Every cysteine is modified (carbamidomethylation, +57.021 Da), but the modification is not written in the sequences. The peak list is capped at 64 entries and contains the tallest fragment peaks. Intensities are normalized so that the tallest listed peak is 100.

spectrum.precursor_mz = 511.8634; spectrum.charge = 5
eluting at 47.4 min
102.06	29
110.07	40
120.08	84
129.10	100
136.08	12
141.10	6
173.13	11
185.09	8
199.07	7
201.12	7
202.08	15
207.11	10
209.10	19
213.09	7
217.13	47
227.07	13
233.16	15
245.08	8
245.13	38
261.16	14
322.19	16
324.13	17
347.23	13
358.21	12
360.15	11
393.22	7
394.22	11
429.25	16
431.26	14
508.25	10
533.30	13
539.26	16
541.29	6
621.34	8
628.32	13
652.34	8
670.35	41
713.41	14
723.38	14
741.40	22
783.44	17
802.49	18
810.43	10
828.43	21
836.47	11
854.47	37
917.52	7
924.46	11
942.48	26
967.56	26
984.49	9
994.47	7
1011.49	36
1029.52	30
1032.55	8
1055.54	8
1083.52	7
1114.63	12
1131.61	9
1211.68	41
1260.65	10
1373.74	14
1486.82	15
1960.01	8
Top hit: GKAHFSISNSAEDPFIAIHADSKL
Conf.: near certain, 98%
PTMs: none | Calculated mass: 2554.2816 Da | Matched intensity: 71% | Backbone bonds with an ion: 15 of 23 | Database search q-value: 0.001 | Precursor neutral mass: 2554.281 Da | Residues whose order the peaks leave open: G1-H4, A11-D13, A20-D21, S22-L24
Labelled peaks: [(102.06, "immonium E"), (110.07, "immonium H"), (120.08, "b_3-H2O^2"), (173.13, "internal SI-CO"), (185.09, "internal DP-CO"), (201.12, "internal SI"), (202.08, "internal SN"), (209.10, "internal AH"), (213.09, "internal DP"), (217.13, "internal PF-CO"), (227.07, "internal ED-H2O"), (233.16, "internal FI-CO"), (245.08, "internal ED"), (245.13, "internal PF"), (261.16, "internal FI"), (322.19, "internal AIH"), (347.23, "y_3"), (358.21, "internal PFI"), (360.15, "internal DPF"), (393.22, "internal AIHA"), (394.22, "b_4"), (429.25, "internal PFIA"), (533.30, "y_5"), (541.29, "b_5"), (628.32, "b_6"), (652.34, "y_6-H2O"), (670.35, "y_6"), (713.41, "a_7"), (741.40, "b_7"), (783.44, "y_7"), (810.43, "b_8-H2O"), (828.43, "b_8"), (836.47, "y_8-H2O"), (854.47, "y_8"), (942.48, "b_9"), (967.56, "y_9"), (1011.49, "b_10-H2O"), (1029.52, "b_10"), (1083.52, "b_11-NH3"), (1114.63, "y_10"), (1211.68, "y_11")]

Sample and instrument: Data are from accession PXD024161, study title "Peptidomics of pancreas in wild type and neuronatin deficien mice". Sample from Mus musculus. The sample: material: pancreas; extract: peptides, guanidine HCl extraction and solid phase extraction, reduced and alkylated. Digestion: none; peptides measured without protease treatment. Measured on Q Exactive.